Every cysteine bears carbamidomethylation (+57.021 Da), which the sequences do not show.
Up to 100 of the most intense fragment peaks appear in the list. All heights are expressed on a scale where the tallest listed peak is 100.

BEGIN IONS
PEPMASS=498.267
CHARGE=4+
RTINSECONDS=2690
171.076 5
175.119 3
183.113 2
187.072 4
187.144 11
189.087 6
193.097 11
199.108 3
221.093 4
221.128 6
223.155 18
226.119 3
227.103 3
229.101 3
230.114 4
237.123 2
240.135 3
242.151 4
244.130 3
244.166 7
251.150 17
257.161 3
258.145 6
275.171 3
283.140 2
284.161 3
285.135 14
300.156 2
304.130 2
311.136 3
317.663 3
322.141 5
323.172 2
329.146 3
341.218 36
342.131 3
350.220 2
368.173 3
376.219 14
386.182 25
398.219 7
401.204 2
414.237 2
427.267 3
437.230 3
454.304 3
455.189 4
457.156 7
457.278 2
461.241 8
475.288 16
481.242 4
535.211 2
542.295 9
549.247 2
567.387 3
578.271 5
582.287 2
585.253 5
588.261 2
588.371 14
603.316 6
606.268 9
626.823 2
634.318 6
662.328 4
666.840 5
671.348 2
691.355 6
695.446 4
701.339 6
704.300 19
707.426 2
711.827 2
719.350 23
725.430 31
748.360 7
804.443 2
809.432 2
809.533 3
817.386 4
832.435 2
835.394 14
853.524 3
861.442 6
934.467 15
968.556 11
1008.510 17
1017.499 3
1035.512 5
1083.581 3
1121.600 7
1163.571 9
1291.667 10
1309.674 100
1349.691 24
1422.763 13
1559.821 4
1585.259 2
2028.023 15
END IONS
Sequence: VGAGDKIPMIFLNHGQHR
P(correct): 0.90
Modified residues: none
Elemental formula: C88H140N28O23S
Calculated mass: 1989.0367 Da
Bonds covered: 8 of 17
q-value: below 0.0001
Residues whose order the peaks leave open: V1-I7, H14-H17
Interpreted peaks: y1 175.119; y5(2+) 317.663; y10(2+) 626.823; y5 634.318; y11-NH3(2+) 666.840; y6 748.360; y7 861.442; y8 1008.510; y9 1121.600; y11 1349.691
Likely co-fragmented peptide: GTSTLGYTFHIPEDDKHIVTQK, 5+, precursor 498.25. Ions: y2 275.171; y3 376.219; y4 475.288; y5 588.371; y6 725.430; y7 853.524; y8 968.556; y9 1083.581; y11 1309.674; y12 1422.763; y13 1559.821; y17 2028.023

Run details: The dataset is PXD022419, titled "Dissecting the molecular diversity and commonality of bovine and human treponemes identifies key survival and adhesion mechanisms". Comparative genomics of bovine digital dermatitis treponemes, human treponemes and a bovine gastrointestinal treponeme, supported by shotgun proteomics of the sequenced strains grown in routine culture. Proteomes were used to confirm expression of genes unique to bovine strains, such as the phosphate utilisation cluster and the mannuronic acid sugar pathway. Conditions of this sample: organism: Treponema phagedenis; material: cell pellet. The proteins were cleaved with trypsin. MS/MS acquired on Q Exactive.